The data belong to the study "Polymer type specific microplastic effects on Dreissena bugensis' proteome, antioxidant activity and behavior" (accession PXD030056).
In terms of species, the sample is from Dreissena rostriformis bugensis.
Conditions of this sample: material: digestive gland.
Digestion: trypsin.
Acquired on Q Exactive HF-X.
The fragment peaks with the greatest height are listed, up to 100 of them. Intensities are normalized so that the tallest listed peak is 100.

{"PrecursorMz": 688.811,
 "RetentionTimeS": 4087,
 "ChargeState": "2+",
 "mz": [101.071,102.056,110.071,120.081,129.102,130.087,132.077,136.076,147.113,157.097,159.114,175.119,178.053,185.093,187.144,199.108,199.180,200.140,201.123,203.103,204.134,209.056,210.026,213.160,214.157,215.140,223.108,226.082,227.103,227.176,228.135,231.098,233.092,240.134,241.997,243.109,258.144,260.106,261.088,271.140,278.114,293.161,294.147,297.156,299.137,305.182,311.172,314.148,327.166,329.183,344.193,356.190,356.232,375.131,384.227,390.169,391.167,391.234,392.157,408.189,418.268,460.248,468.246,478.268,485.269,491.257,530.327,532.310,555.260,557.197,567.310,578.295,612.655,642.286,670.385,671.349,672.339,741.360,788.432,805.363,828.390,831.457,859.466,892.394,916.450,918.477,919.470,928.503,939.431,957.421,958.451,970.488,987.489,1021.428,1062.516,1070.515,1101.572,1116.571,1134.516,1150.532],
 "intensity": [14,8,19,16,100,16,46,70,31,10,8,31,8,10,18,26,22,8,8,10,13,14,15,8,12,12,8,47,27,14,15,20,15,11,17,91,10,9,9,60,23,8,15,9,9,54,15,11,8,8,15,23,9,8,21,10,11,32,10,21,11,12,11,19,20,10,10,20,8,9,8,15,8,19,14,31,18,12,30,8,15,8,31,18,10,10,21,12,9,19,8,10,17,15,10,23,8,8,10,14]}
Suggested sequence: NQLESYSFNM(ox)K, 99%
Mods: oxidation on M10; Molecular formula: C59H89N15O21S; Backbone bonds with an ion: 9 of 10; Residues the ladder does not order: N1-Q2
Interpreted peaks: {"129.102": "y1-H2O", "243.109": "b2", "136.076": "Imm-Y", "226.082": "b2-NH3", "147.113": "y1", "1070.515": "y9-CH4SO", "356.190": "b3", "408.189": "y3", "642.286": "y5", "892.394": "y7", "130.087": "y1-NH3", "120.081": "Imm-F", "294.147": "y2", "828.390": "y7-CH4SO", "578.295": "y5-CH4SO", "344.193": "y3-CH4SO", "1021.428": "y8", "101.071": "Imm-Q", "741.360": "y6-CH4SO", "391.167": "y3-NH3", "1134.516": "y9", "491.257": "y4-CH4SO", "805.363": "y6", "555.260": "y4", "102.056": "Imm-E"}